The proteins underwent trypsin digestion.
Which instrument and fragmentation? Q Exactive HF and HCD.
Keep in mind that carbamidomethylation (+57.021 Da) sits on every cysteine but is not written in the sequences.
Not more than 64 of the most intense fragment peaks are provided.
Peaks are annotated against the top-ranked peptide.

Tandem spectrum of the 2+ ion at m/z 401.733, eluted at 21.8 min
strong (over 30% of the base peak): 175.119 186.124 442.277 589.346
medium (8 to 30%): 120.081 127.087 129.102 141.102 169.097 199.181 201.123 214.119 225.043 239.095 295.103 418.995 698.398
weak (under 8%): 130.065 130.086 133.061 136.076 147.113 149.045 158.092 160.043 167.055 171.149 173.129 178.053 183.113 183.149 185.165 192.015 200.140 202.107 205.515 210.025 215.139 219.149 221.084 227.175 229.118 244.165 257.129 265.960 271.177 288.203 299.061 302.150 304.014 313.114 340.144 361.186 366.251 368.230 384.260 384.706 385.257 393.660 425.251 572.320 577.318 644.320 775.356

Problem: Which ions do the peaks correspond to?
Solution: {"y1": 175.12, "y2": 288.20, "y3": 385.26, "y4": 442.28, "y5": 589.35, "b2": 214.12, "b3": 361.19, "y1-17": 158.09, "y2-17": 271.18, "y3-17": 368.23, "y4-17": 425.25, "y5-17": 572.32, "a2": 186.12, "internal FGP": 302.15, "immonium F": 120.08}

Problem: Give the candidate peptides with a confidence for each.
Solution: NVFGPIR
Reliability: 99%
Lower-ranked matches: none in contention

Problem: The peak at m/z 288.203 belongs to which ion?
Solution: m/z 288.203, ion y2, the last 2 residues (IR), charge 1+.